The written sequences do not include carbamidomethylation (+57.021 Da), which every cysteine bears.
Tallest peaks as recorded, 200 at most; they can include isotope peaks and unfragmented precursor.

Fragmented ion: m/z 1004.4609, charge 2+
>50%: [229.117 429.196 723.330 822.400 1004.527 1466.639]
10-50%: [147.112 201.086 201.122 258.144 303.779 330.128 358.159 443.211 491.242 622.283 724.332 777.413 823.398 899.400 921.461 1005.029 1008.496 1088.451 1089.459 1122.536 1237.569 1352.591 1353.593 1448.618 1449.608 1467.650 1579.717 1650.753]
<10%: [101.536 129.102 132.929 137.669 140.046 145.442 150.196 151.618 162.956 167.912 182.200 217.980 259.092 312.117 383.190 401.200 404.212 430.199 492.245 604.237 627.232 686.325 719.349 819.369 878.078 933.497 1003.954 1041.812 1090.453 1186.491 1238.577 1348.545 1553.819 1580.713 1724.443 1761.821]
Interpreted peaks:
mz,ion
147.11,y1 +K
404.21,y3 +QE
491.24,y4 +S
622.28,y5 +M
723.33,y6 +T
822.40,y7 +V
921.46,y8 +V
1008.50,y9 +S
1122.54,y10 +N
1237.57,y11 +D
1352.59,y12 +D
1466.64,y13 +N
1579.72,y14 +I
1650.75,y15 +A
229.12,b2 +VE
358.16,b3 +E
429.20,b4 +A
129.10,y1-18
258.14,y2-18
1448.62,y13-18
1449.61,y13-17
201.12,a2
401.20,a4
201.09,internal-EA
259.09,internal-EE
312.12,internal-EEA-18
330.13,internal-EEA
443.21,internal-EEAI
430.20,b4 M+1
492.25,y4 M+1
724.33,y6 M+1
823.40,y7 M+1
1238.58,y11 M+1
1353.59,y12 M+1
1467.65,y13 M+1
1580.71,y14 M+1
Call: VEEAINDDNSVVTMSQEK
Posterior probability: 0.99
Molecular formula: C81H134N22O35S; Calculated monoisotopic mass: 2006.9103 Da; Share of listed intensity explained: 73%; Protein: vesicle-fusing ATPase (LOC116302752, A0A6P8IMB3); Peptide ends: one end was not made by the enzyme

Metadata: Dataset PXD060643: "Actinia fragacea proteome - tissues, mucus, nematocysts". Taxonomy: Actinia fragacea. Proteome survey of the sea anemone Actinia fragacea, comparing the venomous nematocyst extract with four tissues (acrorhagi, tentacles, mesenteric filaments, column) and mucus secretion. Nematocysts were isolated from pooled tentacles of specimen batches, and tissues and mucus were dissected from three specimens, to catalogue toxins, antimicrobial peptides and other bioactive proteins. Experimental condition: extract: SDT buffer protein extract, trypsin digest. The protein sample was treated with trypsin for digestion. Mass spectrometer Q Exactive HF, fragmentation HCD.